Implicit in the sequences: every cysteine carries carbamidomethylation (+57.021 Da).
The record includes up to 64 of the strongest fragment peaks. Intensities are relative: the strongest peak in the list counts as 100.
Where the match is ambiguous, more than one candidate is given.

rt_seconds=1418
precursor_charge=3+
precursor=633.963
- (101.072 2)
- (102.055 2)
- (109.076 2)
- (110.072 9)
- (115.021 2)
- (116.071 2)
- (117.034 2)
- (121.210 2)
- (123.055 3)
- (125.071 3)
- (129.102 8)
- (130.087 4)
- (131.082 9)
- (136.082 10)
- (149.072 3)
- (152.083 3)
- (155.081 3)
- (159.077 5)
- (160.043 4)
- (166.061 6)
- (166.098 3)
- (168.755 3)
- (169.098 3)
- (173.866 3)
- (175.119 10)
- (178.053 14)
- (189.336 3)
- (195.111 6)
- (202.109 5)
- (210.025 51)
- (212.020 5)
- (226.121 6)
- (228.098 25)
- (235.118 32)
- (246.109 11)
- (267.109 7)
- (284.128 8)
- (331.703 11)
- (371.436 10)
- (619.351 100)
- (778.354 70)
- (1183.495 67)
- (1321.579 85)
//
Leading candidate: SASVPHEDEDDVSGKATR
Posterior probability: 0.90
Not ruled out: nothing close
Molecular formula: C76H122N24O33
Calculated monoisotopic mass: 1898.8606 Da
Explained intensity: 59%
Neutral mass: 1898.867 Da
Order not shown by the fragments: S1-A2, P5-H6, E7-V12, S13-T17
Interpreted peaks:
* 102.055 = E immonium
* 110.072 = H immonium
* 131.082 = a2+
* 159.077 = b2+
* 175.119 = y1+
* 228.098 = b3-H2O+
* 235.118 = int PH
* 246.109 = b3+
* 267.109 = int HE
* 619.351 = y6+
* 778.354 = y14++
* 1321.579 = y12+

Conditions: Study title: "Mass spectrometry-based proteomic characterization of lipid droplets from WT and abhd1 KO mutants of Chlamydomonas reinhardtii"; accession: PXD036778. Organism of origin: Chlamydomonas reinhardtii. Experimental condition: material: isolated lipid droplets; treatment: nitrogen starvation; genotype: wild type. Digestion: trypsin. Which instrument? Q Exactive HF.